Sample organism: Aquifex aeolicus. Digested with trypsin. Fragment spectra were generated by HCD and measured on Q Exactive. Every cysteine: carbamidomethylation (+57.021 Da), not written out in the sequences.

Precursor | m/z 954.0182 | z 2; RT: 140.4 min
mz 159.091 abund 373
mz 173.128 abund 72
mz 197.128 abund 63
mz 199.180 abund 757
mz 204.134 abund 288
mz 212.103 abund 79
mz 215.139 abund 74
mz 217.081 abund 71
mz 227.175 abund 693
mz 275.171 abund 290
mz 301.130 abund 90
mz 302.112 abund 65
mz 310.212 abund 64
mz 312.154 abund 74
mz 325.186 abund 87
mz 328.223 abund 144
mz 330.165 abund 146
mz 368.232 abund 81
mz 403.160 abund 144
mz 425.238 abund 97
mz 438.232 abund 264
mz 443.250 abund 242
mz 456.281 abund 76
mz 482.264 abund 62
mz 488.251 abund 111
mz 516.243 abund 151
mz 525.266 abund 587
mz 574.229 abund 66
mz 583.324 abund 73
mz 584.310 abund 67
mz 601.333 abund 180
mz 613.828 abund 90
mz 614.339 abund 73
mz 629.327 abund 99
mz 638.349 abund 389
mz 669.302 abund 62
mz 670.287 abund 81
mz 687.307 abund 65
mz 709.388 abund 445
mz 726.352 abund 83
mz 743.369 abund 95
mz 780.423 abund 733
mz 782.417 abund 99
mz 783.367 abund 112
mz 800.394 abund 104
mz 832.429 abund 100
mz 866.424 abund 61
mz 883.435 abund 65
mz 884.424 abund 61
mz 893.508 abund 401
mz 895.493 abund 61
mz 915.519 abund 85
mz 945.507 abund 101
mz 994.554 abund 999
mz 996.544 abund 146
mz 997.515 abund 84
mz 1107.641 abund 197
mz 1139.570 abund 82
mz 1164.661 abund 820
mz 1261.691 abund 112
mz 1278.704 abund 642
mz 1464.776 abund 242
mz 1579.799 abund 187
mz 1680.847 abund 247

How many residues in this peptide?
Residue count: 18.

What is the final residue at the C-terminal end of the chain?
Lysine, K.

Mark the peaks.
159.091,imm(W)
197.128,int(LT-H2O)
199.180,a2
204.134,y2
215.139,int(LT)
217.081,int(TD)
227.175,b2
275.171,y3
301.130,int(WN)
302.112,int(DW)
310.212,b3-H2O
312.154,int(LTD-H2O)
328.223,b3
330.165,int(LTD)
403.160,int(TDW)
425.238,b4-H2O
438.232,y4
443.250,b4
516.243,int(LTDW)
525.266,y5
601.333,a5
629.327,b5
638.349,y6
709.388,y7
743.369,b6
780.423,y8
783.367,b7-NH3
800.394,b7
893.508,y9
945.507,precursor-NH3²⁺
994.554,y10
1107.641,y11
1164.661,y12
1278.704,y13
1464.776,y14
1579.799,y15
1680.847,y16

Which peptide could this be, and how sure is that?
  ILTDWNGLTIAALSYAGK: confident, 99%

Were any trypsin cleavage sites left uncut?
Count: 0.

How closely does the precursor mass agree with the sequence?
Taking 954.0173 as the calculated m/z, the error equals +1.0 ppm.